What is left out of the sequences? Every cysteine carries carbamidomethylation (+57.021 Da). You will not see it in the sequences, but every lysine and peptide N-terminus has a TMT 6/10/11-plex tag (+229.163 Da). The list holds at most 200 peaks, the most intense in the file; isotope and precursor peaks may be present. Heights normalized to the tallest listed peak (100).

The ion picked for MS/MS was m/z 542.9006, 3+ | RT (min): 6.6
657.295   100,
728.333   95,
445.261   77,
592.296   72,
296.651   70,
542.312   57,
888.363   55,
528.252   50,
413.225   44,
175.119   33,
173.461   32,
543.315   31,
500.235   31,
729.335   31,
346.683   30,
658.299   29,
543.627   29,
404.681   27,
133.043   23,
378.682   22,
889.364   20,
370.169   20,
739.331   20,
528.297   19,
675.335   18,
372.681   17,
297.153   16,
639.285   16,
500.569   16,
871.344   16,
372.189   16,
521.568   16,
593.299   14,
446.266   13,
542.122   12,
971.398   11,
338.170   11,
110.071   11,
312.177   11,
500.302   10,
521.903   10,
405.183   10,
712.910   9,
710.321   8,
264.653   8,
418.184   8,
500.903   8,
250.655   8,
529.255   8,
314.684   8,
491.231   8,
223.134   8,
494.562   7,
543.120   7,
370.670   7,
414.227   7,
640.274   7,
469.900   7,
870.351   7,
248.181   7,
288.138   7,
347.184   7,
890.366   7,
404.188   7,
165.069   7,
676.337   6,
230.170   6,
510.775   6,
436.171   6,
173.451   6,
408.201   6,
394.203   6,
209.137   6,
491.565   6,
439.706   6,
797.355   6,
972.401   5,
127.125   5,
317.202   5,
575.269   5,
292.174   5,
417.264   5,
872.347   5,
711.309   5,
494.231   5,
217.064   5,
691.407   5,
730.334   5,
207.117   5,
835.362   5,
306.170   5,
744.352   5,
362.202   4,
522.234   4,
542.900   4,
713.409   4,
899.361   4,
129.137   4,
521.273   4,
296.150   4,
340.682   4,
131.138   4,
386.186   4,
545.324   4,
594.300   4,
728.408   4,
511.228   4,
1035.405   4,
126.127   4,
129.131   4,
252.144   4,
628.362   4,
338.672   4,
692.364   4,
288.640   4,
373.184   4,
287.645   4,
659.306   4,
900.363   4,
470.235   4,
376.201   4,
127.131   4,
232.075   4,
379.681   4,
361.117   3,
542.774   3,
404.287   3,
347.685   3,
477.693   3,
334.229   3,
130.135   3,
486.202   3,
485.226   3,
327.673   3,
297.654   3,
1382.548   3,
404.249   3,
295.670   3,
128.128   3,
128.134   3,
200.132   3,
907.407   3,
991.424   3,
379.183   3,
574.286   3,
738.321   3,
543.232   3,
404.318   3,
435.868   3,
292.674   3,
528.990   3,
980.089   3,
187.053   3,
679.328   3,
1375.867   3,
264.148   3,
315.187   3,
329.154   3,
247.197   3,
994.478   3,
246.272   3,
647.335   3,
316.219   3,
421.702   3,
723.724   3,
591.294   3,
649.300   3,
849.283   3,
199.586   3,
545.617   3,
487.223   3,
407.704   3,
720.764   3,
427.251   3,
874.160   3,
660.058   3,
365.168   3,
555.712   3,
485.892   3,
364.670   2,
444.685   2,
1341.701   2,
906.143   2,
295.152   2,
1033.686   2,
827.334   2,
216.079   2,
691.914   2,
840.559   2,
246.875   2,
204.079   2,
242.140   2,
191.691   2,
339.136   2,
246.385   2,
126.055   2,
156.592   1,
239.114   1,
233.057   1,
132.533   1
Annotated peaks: 175.119 is y1 | 312.177 is y2 | 156.592 is y2 2+ | 413.225 is y3 | 207.117 is y3 2+ | 528.252 is y4 | 657.295 is y5 | 329.154 is y5 2+ | 728.333 is y6 | 364.670 is y6 2+ | 888.363 is y7 | 444.685 is y7 2+ | 1035.405 is y8 | 317.202 is b1 | 445.261 is b2 | 592.296 is b3 | 739.331 is b4 | 899.361 is b5 | 295.152 is y2-NH3 | 511.228 is y4-NH3 | 639.285 is y5-H2O | 640.274 is y5-NH3 | 710.321 is y6-H2O | 711.309 is y6-NH3 | 870.351 is y7-H2O | 871.344 is y7-NH3 | 436.171 is y7-NH3 2+ | 971.398 is y8-CH4SO | 427.251 is b2-H2O | 528.297 is b3-CH4SO | 574.286 is b3-H2O | 575.269 is b3-NH3 | 675.335 is b4-CH4SO | 835.362 is b5-CH4SO | 417.264 is a2 | 521.568 is prec-CH4SO 3+ | 542.900 is prec 3+ | 204.079 is int. CA-CO | 232.075 is int. CA | 239.114 is int. TH | 361.117 is int. CAE | 110.071 is immonium H | 133.043 is immonium C(cam) | 230.170 is whole tag | 126.127 is reporter ion | 127.125 is reporter ion | 127.131 is reporter ion | 128.128 is reporter ion | 128.134 is reporter ion | 129.131 is reporter ion | 129.137 is reporter ion | 130.135 is reporter ion | 131.138 is reporter ion | 414.227 is y3 iso1 | 446.266 is b2 iso1 | 521.903 is prec-CH4SO 3+ iso1 | 522.234 is prec-CH4SO 3+ iso2 | 529.255 is y4 iso1 | 543.232 is prec 3+ iso1 | 593.299 is b3 iso1 | 594.300 is b3 iso2 | 658.299 is y5 iso1 | 659.306 is y5 iso2 | 676.337 is b4-CH4SO iso1 | 729.335 is y6 iso1 | 730.334 is y6 iso2 | 872.347 is y7-NH3 iso1 | 889.364 is y7 iso1 | 890.366 is y7 iso2 | 900.363 is b5 iso1 | 972.401 is y8-CH4SO iso1
Best hit: SQM(+15.99)M(+15.99)CAEDTHR (confident, 99%)
Mods: oxidation on M3 and oxidation on M4; Chemical formula: C59[13C]4H104N19[15N]O24S3; Cleavages seen: 10 of 10; Source protein: Probable threonine protease PRSS50 (PRSS50, Q9UI38); Position in protein: 292-302; Order not fixed by the main ion series: none

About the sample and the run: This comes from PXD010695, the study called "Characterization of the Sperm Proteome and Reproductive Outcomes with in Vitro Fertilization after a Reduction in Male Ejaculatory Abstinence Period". The origin of the sample is Homo sapiens. Sample details: material: sperm from semen; clinical group: normal. The protein sample was treated with trypsin for digestion. Mass spectrometer Orbitrap Fusion, fragmentation HCD.